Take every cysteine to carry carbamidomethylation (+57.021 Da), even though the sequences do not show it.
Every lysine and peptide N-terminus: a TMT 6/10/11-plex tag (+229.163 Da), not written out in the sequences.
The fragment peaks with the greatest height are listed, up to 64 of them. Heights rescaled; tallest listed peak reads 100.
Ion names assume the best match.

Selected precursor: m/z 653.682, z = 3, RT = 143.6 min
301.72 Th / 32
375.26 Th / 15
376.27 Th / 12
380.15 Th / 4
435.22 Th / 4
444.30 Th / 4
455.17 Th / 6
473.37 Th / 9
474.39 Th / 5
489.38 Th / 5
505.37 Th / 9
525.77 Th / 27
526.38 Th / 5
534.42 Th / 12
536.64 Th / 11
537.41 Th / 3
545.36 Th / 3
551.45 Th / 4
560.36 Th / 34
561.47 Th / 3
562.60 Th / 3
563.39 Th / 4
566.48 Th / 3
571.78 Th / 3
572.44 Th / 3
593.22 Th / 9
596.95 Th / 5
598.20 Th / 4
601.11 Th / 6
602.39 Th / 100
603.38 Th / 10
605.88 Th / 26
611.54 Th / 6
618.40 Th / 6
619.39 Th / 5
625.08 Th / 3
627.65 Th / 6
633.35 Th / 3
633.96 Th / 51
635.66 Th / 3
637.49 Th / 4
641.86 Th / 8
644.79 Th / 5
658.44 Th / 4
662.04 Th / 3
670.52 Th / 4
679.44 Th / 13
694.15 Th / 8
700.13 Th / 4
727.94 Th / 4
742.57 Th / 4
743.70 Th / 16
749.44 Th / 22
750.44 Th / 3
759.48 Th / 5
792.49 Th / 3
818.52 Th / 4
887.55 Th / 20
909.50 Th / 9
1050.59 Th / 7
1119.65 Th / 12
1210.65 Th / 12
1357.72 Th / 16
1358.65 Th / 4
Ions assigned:
m/z 376.27: y1
m/z 505.37: y2
m/z 602.39: y3
m/z 301.72: y3^2
m/z 749.44: y4
m/z 375.26: y4^2
m/z 909.50: y5
m/z 536.64: y6^2
m/z 545.36: b3
m/z 658.44: b4
m/z 759.48: b5
m/z 887.55: b6
m/z 444.30: b6^2
m/z 1050.59: b7
m/z 525.77: b7^2
m/z 1210.65: b8
m/z 605.88: b8^2
m/z 1357.72: b9
m/z 679.44: b9^2
m/z 727.94: b10^2
m/z 792.49: b11^2
m/z 596.95: b8-18^2
m/z 603.38: y3 isotope
m/z 750.44: y4 isotope
m/z 1358.65: b9 isotope
Assignment: SLDLTQYCFPEK (prob. 99%)
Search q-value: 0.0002 | Measured neutral mass: 1958.024 Da | Order not shown by the fragments: S1-D3

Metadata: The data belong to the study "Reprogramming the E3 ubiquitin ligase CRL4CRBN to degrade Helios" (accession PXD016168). Sample source (organism): Homo sapiens. Protease used: trypsin. Instrument = Orbitrap Fusion Lumos; fragmentation = CID. Expect fragment mass errors of up to 0.5 m/z.